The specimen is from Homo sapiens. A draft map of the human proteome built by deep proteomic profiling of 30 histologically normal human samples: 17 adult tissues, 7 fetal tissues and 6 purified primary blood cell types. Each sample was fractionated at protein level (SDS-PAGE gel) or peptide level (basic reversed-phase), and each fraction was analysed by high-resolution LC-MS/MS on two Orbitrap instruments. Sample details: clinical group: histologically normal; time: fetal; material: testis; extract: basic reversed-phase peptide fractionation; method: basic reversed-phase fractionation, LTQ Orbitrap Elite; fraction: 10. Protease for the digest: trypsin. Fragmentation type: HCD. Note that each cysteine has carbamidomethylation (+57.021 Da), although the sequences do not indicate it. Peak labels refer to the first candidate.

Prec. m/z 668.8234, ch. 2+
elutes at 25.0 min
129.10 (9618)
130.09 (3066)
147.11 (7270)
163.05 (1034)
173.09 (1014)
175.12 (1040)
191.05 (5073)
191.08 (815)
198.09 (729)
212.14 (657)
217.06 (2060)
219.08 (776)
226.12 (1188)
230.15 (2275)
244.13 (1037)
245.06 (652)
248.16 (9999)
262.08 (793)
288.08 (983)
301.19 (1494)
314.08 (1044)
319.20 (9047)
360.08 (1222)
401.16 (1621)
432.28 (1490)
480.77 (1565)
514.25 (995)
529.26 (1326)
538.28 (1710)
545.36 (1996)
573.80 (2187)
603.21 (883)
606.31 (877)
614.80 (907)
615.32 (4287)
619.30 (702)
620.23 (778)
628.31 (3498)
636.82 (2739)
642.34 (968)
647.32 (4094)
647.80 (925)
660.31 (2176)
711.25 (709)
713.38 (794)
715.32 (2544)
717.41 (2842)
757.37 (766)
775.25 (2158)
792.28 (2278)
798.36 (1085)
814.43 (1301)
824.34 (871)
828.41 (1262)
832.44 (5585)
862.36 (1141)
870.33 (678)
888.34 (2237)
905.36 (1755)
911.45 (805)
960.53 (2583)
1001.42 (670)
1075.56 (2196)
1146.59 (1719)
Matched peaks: {"y1 +K": 147.11, "y2 +T": 248.16, "y3 +A": 319.20, "y4 +I": 432.28, "y5 +L": 545.36, "y7 +GD": 717.41, "y8 +D": 832.44, "y9 +K": 960.53, "y9++": 480.77, "y10 +D": 1075.56, "y10++": 538.28, "y11 +A": 1146.59, "y11++": 573.80, "b1 +[+43.0058]-M[+15.9949]": 191.05, "b2 +A": 262.08, "b5 +DKD": 620.23, "b7 +GD": 792.28, "b8 +L": 905.36, "y1-H2O": 129.10, "y1-NH3": 130.09, "y2-H2O": 230.15, "y3-H2O": 301.19, "y8-H2O": 814.43, "b2-CH4SO": 198.09, "b5-NH3": 603.21, "b7-NH3": 775.25, "b8-NH3": 888.34, "b9-NH3": 1001.42, "a1": 163.05, "parent-CH4SO++": 636.82, "parent-NH3++": 660.31, "internal AT": 173.09, "internal DK": 244.13, "internal DGD": 288.08, "internal DGDL": 401.16}
Candidate sequences: {"[+43.0058]-M[+15.9949]ADKDGDLIATK": "99%"}
Modifications: carbamylation on the N-terminus and oxidation on M1; Precursor error: -1.3 ppm; Source protein: Calumenin (CALU, O43852); Species: Homo sapiens; Measured neutral mass: 1335.632 Da; Residues whose order the peaks leave open: G6-D7